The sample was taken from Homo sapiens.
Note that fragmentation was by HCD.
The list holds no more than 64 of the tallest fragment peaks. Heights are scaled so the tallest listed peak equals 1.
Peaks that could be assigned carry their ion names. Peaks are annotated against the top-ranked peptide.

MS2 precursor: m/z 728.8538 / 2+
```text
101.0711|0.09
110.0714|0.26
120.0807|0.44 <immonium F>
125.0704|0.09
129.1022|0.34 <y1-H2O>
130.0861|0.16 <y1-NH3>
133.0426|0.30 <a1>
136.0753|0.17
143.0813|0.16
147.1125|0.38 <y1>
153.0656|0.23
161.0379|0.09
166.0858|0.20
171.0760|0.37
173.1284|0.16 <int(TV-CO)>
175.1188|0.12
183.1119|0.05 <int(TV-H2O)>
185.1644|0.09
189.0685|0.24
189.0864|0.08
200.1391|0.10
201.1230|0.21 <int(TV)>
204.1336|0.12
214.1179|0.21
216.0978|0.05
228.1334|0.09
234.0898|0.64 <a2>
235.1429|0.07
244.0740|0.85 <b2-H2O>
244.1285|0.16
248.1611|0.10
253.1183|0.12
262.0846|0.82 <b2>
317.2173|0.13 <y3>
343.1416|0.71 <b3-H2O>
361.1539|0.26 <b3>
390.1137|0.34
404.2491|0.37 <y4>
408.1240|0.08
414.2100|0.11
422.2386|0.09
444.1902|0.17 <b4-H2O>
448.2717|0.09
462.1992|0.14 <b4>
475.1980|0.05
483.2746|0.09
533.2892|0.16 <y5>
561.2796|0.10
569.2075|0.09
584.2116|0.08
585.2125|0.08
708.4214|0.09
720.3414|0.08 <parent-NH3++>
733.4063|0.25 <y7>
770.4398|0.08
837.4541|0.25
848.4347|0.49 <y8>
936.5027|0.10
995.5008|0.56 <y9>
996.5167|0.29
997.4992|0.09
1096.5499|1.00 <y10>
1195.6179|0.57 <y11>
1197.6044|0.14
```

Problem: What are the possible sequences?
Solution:
1) C[Carbamidomethyl]TVTFDSLESGIK	99%

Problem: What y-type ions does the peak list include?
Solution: y1, y3, y4, y5, y7, y8, y9, y10 and y11.

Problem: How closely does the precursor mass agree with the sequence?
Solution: The calculated m/z equals 728.8530; accordingly, the error equals +1.0 ppm.

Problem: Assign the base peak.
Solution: The signal at m/z 1096.5499 is annotated y10: the last 10 residues (TFDSLESGIK), charge 1+.